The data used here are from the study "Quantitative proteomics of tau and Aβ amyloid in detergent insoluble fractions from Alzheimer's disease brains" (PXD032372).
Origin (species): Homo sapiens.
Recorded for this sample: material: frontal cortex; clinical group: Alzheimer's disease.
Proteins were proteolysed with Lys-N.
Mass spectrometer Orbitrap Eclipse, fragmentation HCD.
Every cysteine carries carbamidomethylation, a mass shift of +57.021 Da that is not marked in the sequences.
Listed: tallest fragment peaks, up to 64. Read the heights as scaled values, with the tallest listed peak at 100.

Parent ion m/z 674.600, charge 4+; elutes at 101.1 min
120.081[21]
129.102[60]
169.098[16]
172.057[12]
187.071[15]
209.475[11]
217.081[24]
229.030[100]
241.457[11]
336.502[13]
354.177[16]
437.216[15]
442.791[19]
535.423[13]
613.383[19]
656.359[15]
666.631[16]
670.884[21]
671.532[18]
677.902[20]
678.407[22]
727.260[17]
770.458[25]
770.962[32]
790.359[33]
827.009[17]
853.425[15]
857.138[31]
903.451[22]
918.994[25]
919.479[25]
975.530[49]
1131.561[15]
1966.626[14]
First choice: KLICCDILDVLDKHLIPAANTGES [60%]
Observed mass: 2694.371 Da
Assigned peaks: y2-H2O (217.081) | internal-PAAN (354.177) | b6 (790.359) | b14-H2O++ (853.425) | b7 (903.451) | b15++ (918.994) | b16++ (975.530) | b9 (1131.561)